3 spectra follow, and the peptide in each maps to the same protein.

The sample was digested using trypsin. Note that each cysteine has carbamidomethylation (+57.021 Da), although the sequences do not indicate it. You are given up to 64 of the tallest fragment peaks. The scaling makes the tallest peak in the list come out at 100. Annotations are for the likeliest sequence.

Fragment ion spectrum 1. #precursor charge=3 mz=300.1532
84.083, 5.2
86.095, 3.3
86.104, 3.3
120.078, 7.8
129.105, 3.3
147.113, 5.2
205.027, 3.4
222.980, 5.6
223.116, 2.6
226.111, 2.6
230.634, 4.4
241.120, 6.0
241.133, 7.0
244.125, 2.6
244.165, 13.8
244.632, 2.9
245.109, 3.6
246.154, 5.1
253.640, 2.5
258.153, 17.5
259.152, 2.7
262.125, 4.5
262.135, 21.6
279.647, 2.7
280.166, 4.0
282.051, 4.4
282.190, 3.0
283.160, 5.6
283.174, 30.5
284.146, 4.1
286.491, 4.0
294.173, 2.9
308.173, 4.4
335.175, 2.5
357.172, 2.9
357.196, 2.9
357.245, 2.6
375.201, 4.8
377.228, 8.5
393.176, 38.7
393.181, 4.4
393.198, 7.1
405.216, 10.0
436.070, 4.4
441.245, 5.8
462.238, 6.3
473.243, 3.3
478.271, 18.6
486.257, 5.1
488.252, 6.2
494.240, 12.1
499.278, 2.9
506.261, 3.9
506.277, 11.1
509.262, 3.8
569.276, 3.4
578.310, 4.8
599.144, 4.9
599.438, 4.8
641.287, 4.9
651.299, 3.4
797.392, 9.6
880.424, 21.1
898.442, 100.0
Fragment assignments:
120.078 → imm(F)
147.113 → y1
241.133 → b2-NH3
244.125 → y2-H2O
244.632 → b4-H2O²⁺
245.109 → y2-NH3
253.640 → b4²⁺
258.153 → b2
262.135 → y2
377.228 → a3
393.181 → y3
506.277 → b4
641.287 → y5
797.392 → y6
898.442 → parent
Proposed sequence: TRFTMDK
Chance of being right: 0.98

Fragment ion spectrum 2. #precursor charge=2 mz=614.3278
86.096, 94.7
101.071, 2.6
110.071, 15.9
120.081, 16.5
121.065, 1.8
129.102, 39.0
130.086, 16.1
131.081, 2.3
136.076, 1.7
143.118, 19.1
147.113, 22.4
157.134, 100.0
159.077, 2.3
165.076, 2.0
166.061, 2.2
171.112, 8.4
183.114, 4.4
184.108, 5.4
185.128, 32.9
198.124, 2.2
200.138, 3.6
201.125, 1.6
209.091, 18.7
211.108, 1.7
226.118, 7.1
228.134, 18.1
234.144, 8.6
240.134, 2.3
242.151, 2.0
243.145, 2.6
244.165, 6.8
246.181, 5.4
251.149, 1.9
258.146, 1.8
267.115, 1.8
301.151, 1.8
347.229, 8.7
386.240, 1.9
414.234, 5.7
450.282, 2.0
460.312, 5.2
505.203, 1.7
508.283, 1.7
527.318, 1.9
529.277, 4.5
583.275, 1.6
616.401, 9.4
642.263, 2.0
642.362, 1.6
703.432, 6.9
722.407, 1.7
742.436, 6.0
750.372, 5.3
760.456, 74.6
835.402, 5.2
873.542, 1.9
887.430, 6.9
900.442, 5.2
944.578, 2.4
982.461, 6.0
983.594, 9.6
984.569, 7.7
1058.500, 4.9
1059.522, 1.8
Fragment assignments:
86.096 → imm(L/I)
110.071 → imm(H)
120.081 → imm(F)
129.102 → y1-H2O
130.086 → y1-NH3
147.113 → y1
200.138 → a2
211.108 → b2-NH3
228.134 → b2
246.181 → y2
505.203 → int. NENF
750.372 → y6
835.402 → b7
887.430 → y7
982.461 → b8
Proposed sequence: LNLHNENFVK
Chance of being right: 0.99

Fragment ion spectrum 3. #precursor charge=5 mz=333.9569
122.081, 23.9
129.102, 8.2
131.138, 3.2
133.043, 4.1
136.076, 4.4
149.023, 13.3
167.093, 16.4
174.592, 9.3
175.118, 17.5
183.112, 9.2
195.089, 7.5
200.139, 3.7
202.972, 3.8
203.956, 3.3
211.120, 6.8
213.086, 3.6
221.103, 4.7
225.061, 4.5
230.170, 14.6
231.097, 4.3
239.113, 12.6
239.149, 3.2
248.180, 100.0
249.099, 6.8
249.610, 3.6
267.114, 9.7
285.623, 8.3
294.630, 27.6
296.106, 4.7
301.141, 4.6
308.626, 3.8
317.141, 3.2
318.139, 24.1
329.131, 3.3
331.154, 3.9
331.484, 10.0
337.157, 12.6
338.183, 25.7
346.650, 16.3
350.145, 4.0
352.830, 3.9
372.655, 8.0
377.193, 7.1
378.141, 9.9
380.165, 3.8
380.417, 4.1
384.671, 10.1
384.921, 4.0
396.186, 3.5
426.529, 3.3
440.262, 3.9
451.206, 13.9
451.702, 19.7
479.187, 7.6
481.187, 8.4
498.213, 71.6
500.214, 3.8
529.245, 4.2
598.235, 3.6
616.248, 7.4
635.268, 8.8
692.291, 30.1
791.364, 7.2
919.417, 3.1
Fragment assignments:
133.043 → imm(C(cam))
136.076 → imm(Y)
175.118 → y1
249.610 → y3²⁺
318.139 → y4²⁺
338.183 → y2
346.650 → y5²⁺
352.830 → y8³⁺
396.186 → y6²⁺
451.702 → y7-NH3²⁺
481.187 → y3-NH3
498.213 → y3
635.268 → y4
692.291 → y5
791.364 → y6
919.417 → y7
Proposed sequence: IEEHTHQVGHCYR
Chance of being right: 0.99

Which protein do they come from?
Valine--tRNA ligase (valS, P56000, Helicobacter pylori).

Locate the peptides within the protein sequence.
TRFTMDK (149-155), IEEHTHQVGHCYR (340-352), LNLHNENFVK (831-840).

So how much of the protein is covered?
The peptides include 30 of the 874 residues of the protein (3%).